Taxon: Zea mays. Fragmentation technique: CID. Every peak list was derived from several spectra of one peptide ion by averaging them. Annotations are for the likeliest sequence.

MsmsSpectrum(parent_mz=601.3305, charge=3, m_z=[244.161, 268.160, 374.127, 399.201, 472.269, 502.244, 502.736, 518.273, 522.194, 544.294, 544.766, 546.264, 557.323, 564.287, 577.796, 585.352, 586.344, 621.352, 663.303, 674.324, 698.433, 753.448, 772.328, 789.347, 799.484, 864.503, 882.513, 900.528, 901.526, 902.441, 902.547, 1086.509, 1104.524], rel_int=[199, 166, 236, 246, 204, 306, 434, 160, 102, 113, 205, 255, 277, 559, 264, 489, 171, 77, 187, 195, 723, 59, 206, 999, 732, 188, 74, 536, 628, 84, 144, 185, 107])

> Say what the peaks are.
244.161 y2+ +PK
472.269 y4+ +LD
585.352 y5+ +L
698.433 y6+ +L
799.484 y7+ +T
900.528 y8+ +T
268.160 b3+ +PGI
399.201 b4+ +M
546.264 b5+ +F
674.324 b6+ +Q
789.347 b7+ +D
902.441 b8+ +I
1104.524 b10+ +TT
882.513 y8-H2O+
772.328 b7-NH3+
1086.509 b10-H2O+
518.273 a5+
522.194 internal-MFQD

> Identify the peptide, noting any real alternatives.
PGIMFQDITTLLLDPK
ID confidence: 99%
Close rivals: none

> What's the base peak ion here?
The peak at m/z 789.347 comes from b7+, that is, the first 7 residues (PGIMFQD), charge 1+.